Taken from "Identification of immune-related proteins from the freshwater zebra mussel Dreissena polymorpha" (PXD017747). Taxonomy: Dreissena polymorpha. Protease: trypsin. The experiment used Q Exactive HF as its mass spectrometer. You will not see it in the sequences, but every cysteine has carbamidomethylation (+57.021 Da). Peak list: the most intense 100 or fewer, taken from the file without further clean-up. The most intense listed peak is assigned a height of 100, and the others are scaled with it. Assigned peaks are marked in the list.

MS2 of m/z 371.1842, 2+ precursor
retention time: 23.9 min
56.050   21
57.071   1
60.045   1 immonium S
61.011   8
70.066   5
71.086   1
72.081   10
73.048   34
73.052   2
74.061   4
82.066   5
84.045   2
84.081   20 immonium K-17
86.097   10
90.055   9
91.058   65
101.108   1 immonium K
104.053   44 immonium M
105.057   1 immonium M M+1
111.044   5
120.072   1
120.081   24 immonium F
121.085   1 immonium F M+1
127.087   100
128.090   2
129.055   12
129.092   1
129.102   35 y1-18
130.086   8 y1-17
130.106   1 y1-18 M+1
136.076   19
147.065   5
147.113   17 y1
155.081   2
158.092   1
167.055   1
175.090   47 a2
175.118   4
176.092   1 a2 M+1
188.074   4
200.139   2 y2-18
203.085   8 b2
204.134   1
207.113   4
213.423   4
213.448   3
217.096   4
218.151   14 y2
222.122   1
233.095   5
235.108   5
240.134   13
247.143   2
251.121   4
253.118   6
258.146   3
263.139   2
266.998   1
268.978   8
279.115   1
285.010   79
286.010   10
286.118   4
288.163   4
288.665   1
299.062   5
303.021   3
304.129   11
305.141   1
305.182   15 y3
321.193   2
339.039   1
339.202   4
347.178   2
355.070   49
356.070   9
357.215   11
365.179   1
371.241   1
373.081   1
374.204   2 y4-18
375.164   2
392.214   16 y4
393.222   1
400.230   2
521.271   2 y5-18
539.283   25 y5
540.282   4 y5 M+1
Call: AMFSSAK, probability 99%
Elemental formula: C32H52N8O10S
Calculated monoisotopic mass: 740.3527 Da
Intensity explained: 33%
Backbone bonds with an ion: 5 of 6
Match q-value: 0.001
Protein match: ADP/ATP translocase (DPMN_023716, A0A9D4RBM8)
Neutral mass: 740.354 Da
Residues the ladder does not order: A1-M2